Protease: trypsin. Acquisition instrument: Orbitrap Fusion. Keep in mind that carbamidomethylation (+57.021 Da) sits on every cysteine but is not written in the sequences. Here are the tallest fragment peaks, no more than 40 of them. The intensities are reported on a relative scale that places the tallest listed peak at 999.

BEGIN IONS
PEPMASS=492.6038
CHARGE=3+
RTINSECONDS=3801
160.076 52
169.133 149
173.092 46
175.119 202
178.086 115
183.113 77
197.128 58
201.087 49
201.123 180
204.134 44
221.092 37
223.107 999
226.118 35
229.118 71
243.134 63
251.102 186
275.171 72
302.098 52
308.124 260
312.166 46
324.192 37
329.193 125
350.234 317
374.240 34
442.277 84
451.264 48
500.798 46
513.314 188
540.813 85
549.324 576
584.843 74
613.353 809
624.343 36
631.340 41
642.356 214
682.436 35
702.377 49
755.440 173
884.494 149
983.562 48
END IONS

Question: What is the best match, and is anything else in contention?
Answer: SYGAPVSDGRVVLR (high, 99%)

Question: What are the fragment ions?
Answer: 175.12 y(1), 350.23 y(6)^2+, 451.26 y(8)^2+, 500.80 y(9)^2+, 549.32 y(10)^2+, 584.84 y(11)^2+, 613.35 y(12)^2+, 251.10 b(2), 308.12 b(3), 682.44 y(6)-17, 884.49 y(8)-17, 983.56 y(9)-17, 540.81 y(10)-17^2+, 223.11 a(2), 169.13 int. PV-28, 197.13 int. PV, 221.09 int. YG, 226.12 int. GAP
Probable co-eluting peptide: AEDEGMAAAEQVAGK, 3+, precursor 492.89. Ions: 201.09 b(2), 204.13 y(2), 275.17 y(3), 374.24 y(4), 631.34 y(6), 702.38 y(7)